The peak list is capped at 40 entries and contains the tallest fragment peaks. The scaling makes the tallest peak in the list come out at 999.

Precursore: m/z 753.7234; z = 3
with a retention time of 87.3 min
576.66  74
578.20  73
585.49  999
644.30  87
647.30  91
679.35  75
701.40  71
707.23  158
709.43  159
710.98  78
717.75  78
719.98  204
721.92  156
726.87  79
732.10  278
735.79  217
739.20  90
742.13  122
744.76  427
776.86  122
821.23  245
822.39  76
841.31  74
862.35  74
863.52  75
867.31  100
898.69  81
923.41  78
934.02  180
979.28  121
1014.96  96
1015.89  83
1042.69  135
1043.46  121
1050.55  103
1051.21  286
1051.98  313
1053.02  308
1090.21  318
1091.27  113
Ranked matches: {"(tmt)-YANENPGDFVNYNK(tmt)R": "99%"}
Mods: a TMT 6/10/11-plex tag on the N-terminus and a TMT 6/10/11-plex tag on K14; Formula: C95[13C]8H153N25[15N]2O30; Precursor error: -0.1 ppm; Matched intensity: 42%; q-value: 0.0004; From protein: Inactive phospholipase C-like protein 2 (PLCL2, Q9UPR0); Protein positions: 656-670; Protein's organism: Homo sapiens
Peak labels:
576.66  74 <none>
578.20  73 <b3>
585.49  999 <y7^2>
644.30  87 <none>
647.30  91 <none>
679.35  75 <none>
701.40  71 <none>
707.23  158 <b4>
709.43  159 <none>
710.98  78 <y10-H2O^2>
717.75  78 <none>
719.98  204 <y10^2>
721.92  156 <none>
726.87  79 <none>
732.10  278 <none>
735.79  217 <none>
739.20  90 <none>
742.13  122 <none>
744.76  427 <none>
776.86  122 <y11^2>
821.23  245 <b5>
822.39  76 <b5 isotope>
841.31  74 <y12^2>
862.35  74 <none>
863.52  75 <none>
867.31  100 <none>
898.69  81 <y13^2>
923.41  78 <y5>
934.02  180 <y14^2>
979.28  121 <none>
1014.96  96 <none>
1015.89  83 <none>
1042.69  135 <none>
1043.46  121 <none>
1050.55  103 <none>
1051.21  286 <none>
1051.98  313 <none>
1053.02  308 <none>
1090.21  318 <b8>
1091.27  113 <b8 isotope>

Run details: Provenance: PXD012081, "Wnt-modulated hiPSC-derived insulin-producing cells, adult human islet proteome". Sample: Homo sapiens. Sample details: run type: fraction series; material: hiPSC-derived pancreatic endocrine cells and adult pancreatic islets (mixed in TMT pool); extract: basic pH reversed-phase peptide fraction. Enzymatic digestion was performed using trypsin. Instrument used: Orbitrap Fusion. Fragmentation used: CID. MS2 resolution: low (0.5 m/z tolerance).